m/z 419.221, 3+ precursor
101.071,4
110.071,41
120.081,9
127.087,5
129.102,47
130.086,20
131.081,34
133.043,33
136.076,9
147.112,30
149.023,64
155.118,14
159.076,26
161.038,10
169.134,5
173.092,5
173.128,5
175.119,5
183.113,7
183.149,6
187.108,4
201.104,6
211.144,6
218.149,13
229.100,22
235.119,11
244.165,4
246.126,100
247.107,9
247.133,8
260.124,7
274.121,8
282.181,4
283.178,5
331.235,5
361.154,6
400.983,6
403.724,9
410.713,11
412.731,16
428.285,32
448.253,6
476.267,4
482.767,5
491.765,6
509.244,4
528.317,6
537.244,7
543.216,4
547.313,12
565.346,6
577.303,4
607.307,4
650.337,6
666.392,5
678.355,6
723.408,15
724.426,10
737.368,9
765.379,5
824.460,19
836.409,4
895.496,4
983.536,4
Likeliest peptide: C(+57.02)LSATGTHPLAK (0.99)
Calculated monoisotopic mass: 1254.6391 Da; Share of listed intensity explained: 64%; Cleavages seen: 10 of 11; Neutral mass: 1254.641 Da; Stretches of unproven order: C1-L2
Fragment ions: a2 (246.126), y1-H2O (129.102), H immonium (110.071), int SA-CO (131.081), a1 (133.043), y4 (428.285), y1 (147.112), int SA (159.076), y1-NH3 (130.086), y8 (824.460), y8(2+) (412.731), y7 (723.408), y2 (218.149), int HP (235.119), y8-H2O(2+) (403.724), b2 (274.121), int SAT (260.124), int PL (211.144), int PL-CO (183.149), y10(2+) (491.765), b3 (361.154), y5 (565.346), y9(2+) (448.253), y6 (666.392), y3 (331.235), y5(2+) (283.178), y10-H2O(2+) (482.767), int AT (173.092), int PLA (282.181), y9 (895.496)

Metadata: The digesting enzyme was trypsin. Spectra from Orbitrap Exploris 480.